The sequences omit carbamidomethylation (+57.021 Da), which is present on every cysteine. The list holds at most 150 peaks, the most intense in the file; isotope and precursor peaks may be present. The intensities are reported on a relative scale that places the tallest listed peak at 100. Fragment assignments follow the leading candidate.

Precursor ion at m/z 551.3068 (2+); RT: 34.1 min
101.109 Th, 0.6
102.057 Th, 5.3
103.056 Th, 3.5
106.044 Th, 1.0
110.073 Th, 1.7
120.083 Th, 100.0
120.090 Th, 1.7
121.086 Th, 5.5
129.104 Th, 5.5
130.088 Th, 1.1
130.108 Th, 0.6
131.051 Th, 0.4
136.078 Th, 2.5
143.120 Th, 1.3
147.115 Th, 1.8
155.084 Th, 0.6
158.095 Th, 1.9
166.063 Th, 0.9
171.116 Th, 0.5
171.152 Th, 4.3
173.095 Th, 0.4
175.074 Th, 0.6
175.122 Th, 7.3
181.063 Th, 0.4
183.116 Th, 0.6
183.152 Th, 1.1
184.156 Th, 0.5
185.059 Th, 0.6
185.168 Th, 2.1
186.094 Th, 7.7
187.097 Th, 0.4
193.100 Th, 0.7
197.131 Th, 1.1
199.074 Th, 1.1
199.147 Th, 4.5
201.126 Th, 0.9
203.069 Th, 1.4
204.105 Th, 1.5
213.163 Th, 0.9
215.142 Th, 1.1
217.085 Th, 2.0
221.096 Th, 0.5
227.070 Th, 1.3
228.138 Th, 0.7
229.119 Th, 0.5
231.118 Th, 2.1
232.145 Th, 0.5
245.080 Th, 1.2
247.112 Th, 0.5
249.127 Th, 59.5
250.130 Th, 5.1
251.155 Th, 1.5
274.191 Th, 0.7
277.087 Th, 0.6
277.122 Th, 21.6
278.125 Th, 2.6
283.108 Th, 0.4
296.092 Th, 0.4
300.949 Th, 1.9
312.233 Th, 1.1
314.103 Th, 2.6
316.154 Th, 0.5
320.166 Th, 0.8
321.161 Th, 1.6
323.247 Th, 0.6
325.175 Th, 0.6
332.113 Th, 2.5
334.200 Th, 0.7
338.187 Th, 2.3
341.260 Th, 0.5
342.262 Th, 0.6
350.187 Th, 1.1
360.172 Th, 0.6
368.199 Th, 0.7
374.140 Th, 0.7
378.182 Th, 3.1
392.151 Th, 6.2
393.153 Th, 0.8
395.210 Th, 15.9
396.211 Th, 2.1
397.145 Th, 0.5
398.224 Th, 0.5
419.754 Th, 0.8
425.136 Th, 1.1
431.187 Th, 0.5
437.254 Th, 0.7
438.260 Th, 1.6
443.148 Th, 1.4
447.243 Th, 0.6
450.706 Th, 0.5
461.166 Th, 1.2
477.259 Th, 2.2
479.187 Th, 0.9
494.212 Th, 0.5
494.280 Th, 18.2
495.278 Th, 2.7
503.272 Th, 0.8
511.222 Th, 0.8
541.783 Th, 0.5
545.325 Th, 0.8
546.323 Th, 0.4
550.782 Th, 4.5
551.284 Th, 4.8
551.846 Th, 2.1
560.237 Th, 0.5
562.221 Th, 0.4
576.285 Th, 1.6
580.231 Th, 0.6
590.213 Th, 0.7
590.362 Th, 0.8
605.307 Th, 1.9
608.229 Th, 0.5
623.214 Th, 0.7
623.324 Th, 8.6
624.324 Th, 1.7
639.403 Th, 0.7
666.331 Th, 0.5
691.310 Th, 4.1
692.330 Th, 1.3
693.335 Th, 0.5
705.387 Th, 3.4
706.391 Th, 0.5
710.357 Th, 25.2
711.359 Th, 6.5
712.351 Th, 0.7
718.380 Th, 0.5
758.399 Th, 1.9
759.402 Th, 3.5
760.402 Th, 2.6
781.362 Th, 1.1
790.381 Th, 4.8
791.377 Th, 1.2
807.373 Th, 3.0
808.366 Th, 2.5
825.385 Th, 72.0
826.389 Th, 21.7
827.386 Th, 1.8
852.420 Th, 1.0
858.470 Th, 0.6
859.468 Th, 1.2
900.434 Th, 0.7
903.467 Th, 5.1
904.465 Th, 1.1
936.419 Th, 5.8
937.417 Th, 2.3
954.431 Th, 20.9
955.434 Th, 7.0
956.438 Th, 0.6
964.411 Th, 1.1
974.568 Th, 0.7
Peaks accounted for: 175.122 (y1 +R) | 232.145 (y2 +G) | 447.243 (y4 +NT) | 576.285 (y5 +E) | 691.310 (y6 +D) | 790.381 (y7 +V) | 903.467 (y8 +I) | 199.147 (b2 +VV) | 312.233 (b3 +I) | 158.095 (y1-NH3) | 171.152 (a2) | 102.057 (immonium E) | 791.377 (y7 isotope) | 904.465 (y8 isotope)
Proposed peptide: VVIVDENTGR - 90%
Mods: none; Intensity explained: 7%; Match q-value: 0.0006; Species: Brochothrix thermosphacta; Residues whose order the peaks leave open: N7-T8
Probably co-isolated: FEDSEVGYR (2+, m/z 551.25): 277.122 (b2) | 338.187 (y2) | 392.151 (b3) | 395.210 (y3) | 479.187 (b4) | 494.280 (y4) | 608.229 (b5) | 623.324 (y5) | 710.357 (y6) | 825.385 (y7) | 954.431 (y8)

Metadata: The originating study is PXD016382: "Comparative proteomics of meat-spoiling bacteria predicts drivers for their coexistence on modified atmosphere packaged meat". Experimental condition: material: bacterial cells; medium: meat simulation medium; time: exponential growth phase. Cleaved with trypsin. Fragmentation was carried out by HCD, with Q Exactive HF-X as the instrument.